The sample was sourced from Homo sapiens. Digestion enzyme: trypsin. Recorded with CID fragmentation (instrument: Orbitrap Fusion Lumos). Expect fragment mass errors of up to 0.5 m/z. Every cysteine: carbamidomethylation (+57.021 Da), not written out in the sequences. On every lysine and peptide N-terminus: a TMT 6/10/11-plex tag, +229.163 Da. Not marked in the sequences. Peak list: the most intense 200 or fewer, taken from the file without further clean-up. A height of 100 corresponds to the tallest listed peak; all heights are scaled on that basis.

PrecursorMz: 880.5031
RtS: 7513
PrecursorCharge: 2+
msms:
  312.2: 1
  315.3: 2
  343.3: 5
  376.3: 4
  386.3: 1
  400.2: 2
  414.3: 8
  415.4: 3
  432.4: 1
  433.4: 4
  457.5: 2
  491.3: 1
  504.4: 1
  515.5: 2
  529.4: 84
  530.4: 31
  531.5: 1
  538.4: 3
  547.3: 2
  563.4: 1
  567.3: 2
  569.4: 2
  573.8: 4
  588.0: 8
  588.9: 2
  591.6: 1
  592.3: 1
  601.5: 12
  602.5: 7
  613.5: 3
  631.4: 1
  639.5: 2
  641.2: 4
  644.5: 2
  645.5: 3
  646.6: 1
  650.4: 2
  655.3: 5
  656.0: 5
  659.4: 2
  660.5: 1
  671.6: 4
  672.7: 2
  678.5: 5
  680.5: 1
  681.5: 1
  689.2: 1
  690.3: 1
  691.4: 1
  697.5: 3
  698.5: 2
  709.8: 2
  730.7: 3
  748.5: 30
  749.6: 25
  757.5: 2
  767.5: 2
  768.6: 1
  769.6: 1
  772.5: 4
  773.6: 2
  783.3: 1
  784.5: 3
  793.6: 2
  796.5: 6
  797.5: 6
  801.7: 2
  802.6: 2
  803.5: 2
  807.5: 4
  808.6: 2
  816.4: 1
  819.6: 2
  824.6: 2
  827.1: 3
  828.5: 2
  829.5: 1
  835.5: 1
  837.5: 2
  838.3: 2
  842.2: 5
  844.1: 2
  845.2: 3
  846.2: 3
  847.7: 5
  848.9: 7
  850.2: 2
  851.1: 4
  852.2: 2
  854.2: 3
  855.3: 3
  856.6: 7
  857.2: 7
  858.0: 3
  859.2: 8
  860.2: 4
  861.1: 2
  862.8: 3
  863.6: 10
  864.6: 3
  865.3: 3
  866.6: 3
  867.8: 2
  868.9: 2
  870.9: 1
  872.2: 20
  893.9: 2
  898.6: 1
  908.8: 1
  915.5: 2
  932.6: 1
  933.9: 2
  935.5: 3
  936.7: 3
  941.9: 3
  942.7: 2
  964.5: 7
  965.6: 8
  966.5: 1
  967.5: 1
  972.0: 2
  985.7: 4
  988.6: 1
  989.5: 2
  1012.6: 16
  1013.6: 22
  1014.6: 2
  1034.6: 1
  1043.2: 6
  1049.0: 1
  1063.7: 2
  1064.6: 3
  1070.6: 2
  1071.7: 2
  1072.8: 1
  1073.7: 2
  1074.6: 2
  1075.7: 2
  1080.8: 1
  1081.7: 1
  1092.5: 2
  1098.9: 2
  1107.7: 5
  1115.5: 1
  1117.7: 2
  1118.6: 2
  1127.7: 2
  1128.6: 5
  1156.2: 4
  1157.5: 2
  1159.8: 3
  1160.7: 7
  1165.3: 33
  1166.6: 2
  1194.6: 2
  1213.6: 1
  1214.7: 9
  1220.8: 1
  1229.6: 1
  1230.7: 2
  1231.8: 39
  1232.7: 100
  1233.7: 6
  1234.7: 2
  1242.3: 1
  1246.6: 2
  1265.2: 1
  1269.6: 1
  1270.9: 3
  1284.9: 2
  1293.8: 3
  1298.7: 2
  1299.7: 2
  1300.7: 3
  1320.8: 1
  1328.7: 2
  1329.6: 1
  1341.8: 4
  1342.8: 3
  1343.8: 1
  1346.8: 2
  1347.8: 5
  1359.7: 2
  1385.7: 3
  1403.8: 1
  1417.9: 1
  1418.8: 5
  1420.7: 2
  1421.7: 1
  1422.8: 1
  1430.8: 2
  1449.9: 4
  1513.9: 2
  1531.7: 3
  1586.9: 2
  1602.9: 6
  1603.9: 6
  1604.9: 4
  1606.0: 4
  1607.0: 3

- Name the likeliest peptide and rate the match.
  {"LADPAVTDFPAGK": "almost certain"}

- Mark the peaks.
  315.3: a1 | 343.3: b1 | 376.3: y1 | 414.3: b2 | 433.4: y2 | 529.4: b3 | 530.4: b3 M+1 | 601.5: y4 | 697.5: b5 | 748.5: y5 | 796.5: b6 | 863.6: y6 | 864.6: y6 M+1 | 964.5: y7 | 1012.6: b8 | 1063.7: y8 | 1159.8: b9 | 1214.7: y10-17 | 1231.8: y10 | 1328.7: y11-18 | 1329.6: y11-18 M+1